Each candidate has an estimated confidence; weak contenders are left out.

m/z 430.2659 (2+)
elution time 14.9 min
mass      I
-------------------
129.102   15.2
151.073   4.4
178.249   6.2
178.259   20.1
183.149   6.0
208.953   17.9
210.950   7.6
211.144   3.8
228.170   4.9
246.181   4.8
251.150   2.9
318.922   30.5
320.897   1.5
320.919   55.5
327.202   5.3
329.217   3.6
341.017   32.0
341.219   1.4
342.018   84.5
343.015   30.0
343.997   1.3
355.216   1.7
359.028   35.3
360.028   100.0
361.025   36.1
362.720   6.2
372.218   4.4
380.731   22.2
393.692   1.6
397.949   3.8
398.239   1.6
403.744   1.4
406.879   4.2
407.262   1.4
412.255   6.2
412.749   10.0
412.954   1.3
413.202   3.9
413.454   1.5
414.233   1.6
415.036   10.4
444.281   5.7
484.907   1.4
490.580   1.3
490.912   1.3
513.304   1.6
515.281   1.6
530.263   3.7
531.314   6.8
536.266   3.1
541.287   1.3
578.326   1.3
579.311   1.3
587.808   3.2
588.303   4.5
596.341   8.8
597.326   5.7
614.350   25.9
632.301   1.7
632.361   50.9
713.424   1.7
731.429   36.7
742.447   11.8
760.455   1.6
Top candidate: KVTSPTKV
Posterior probability: 99%
Molecular formula: C38H70N10O12
Error: -0.3 ppm
Matched intensity: 24%
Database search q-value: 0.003
Protein match: Caldesmon (CALD1, Q05682)
Residues: 786-793
Organism: Homo sapiens
Neutral mass: 858.517 Da
Residues whose order the peaks leave open: none
What each peak is: 246.181 is y2+, 444.281 is y4+, 531.314 is y5+, 632.361 is y6+, 731.429 is y7+, 228.170 is b2+, 329.217 is b3+, 513.304 is b5+, 614.350 is b6+, 742.447 is b7+, 713.424 is y7-H2O+, 211.144 is b2-NH3+, 398.239 is b4-H2O+, 596.341 is b6-H2O+, 597.326 is b6-NH3+, 362.720 is b7-H2O++, 327.202 is PTK internal, 414.233 is SPTK internal

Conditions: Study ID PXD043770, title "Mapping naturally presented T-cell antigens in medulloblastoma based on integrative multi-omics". Origin (species): Homo sapiens. Conditions of this sample: material: brain tumor tissue; clinical group: medulloblastoma; extract: HLA class I immunoprecipitation (W6/32). Undigested sample; no protease applied. Note that the data were acquired on Orbitrap Fusion Lumos with CID fragmentation.